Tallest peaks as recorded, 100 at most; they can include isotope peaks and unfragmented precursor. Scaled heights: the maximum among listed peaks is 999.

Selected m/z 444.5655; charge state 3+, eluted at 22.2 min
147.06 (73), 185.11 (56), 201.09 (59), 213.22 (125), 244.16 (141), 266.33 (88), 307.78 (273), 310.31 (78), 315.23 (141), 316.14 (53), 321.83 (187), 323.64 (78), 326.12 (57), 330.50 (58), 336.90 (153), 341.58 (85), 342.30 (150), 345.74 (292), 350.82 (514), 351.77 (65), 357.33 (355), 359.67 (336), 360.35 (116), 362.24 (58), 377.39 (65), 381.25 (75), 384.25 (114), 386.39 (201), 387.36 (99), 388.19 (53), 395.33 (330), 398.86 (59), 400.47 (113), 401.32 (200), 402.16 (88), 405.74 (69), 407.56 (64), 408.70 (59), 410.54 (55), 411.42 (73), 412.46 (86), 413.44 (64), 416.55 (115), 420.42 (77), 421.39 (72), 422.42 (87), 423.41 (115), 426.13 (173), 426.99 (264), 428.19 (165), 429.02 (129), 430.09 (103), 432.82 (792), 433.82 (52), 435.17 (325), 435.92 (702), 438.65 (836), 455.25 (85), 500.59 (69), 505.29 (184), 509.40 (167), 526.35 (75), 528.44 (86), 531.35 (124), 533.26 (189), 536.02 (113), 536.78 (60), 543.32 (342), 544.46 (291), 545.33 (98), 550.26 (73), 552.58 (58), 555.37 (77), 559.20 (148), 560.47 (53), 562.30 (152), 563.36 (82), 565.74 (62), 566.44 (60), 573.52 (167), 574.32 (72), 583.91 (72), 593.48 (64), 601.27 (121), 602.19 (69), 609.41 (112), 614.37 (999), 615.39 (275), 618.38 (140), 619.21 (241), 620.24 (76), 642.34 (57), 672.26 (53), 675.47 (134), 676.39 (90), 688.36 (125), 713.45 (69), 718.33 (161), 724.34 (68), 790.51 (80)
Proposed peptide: SKNDSSVADLAPK
Conf.: 99%
Molecular formula: C55H94N16O22
Theoretical neutral mass: 1330.6729 Da
Error: +1.4 ppm
Bonds covered: 6 of 12
Cleavage: one end was not made by the enzyme
Explained peaks: 147.06: y1 | 244.16: y2 | 307.78: y6++ | 310.31: b6++ | 315.23: y3 | 350.82: b7-H2O++ | 357.33: y7++ | 359.67: b7++ | 395.33: b8++ | 438.65: prec-H2O+++ | 509.40: b10++ | 543.32: y5 | 614.37: y6 | 615.39: y6 iso1 | 619.21: b6 | 620.24: b6 iso1 | 713.45: y7 | 718.33: b7

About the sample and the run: Instrument used: Orbitrap Fusion ETD. Fragmentation used: CID. Fragment tolerance: 0.5 m/z. No biological sample was used; the peptides were synthesised.